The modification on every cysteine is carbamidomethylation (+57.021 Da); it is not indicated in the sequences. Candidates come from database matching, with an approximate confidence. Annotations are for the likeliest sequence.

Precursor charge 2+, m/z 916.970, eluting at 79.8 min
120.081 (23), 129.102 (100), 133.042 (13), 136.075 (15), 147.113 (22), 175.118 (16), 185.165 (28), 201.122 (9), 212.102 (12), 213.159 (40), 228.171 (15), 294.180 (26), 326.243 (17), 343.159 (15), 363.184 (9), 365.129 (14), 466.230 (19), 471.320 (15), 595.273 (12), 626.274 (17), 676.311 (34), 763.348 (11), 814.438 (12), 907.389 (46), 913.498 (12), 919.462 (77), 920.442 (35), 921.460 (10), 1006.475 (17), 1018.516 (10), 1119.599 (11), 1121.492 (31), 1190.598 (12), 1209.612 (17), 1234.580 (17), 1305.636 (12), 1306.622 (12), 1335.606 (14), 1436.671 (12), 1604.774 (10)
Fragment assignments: y1 147.113; y3 363.184; y6 676.311; y7 763.348; y9 907.389; y10 1006.475; y11 1121.492; y12 1234.580; y13 1335.606; y14 1436.671; b2 213.159; b3 326.243; y1-H2O 129.102; a2 185.165
Peptide call: LVLATTLDVGSSPSESEK
Assignment confidence: highly likely
PTMs: none
Elemental formula: C78H133N19O31
Calculated monoisotopic mass: 1831.9415 Da
Bonds covered: 12 of 17
Measured neutral mass: 1831.925 Da
Order taken from the database: L1-V2, G10-S11, P13-E15, S16-E17

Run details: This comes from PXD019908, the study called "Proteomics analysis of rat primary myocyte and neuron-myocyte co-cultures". Species sampled: Rattus norvegicus. Digestion was done with trypsin. The spectra were recorded on Q Exactive.